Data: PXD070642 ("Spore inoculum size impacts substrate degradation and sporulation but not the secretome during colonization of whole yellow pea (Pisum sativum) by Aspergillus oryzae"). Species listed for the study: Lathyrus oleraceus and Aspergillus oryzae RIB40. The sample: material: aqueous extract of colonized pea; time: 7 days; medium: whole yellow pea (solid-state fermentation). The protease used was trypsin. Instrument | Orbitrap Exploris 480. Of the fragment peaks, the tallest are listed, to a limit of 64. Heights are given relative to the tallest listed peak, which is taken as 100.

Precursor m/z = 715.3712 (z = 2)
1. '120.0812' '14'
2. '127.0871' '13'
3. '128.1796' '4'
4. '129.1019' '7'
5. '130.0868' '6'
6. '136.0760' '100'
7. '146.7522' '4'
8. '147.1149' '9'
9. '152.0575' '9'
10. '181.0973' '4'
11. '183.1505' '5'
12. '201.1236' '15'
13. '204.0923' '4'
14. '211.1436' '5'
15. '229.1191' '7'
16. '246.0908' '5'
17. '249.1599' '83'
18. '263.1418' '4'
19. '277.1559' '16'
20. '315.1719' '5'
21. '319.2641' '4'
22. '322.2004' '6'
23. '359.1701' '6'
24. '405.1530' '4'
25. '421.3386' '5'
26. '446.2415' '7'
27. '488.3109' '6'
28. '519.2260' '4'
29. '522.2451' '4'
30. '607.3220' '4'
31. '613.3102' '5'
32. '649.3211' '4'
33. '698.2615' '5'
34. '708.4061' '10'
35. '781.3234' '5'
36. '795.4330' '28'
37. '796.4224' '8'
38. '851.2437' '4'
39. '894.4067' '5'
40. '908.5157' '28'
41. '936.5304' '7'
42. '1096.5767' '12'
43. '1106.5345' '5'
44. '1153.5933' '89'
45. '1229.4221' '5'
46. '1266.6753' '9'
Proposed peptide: YLGGMLSGYDLLK
Confidence: 0.99
Molecular formula: C66H104N14O19S; Monoisotopic mass: 1428.7323 Da; Precursor mass error: -3.1 ppm; Species: Aspergillus oryzae; Stretches of unproven order: G4-M5, G8-Y9, D10-L12
Matched peaks:
y1-H2O	129.10
y1-NH3	130.09
imm. Y	136.08
y1	147.11
int LS	201.12
int DL	229.12
int GGM	246.09
a2	249.16
b2	277.16
y8-NH3++	446.24
y4	488.31
b5	522.25
y6	708.41
y7	795.43
y8	908.52
y10	1096.58
y11	1153.59
y12	1266.68